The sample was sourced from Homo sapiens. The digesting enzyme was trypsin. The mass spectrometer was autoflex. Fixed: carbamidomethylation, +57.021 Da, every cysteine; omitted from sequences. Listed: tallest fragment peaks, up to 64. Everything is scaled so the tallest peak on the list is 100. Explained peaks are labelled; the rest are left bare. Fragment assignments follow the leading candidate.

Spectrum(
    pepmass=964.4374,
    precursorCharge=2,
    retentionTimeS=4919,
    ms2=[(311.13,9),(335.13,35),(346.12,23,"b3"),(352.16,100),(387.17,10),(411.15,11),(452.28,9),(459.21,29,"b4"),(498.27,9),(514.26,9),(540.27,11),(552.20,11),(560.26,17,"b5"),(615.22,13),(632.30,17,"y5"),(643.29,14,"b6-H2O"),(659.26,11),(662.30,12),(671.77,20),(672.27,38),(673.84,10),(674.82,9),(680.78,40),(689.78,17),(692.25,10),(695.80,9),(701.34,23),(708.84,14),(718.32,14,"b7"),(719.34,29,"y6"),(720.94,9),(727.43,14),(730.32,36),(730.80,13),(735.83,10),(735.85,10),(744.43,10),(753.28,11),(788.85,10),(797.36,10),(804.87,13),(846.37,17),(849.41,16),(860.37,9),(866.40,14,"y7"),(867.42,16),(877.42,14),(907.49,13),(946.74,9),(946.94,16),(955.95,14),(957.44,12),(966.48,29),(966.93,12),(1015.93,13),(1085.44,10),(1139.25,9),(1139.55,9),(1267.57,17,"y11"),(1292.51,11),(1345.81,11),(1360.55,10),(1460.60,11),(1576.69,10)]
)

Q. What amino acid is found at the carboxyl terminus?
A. That is histidine (H).

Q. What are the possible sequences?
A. SEEITTGSAWFSFLESH
How sure: 99%

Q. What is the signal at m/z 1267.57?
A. m/z 1267.57 is identified as y11, representing the last 11 residues (GSAWFSFLESH), charge 1+.

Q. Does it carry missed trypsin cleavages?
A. Zero missed sites.

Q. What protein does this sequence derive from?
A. Astrocytic phosphoprotein PEA-15 (PEA15, Q15121), residues 36 to 52.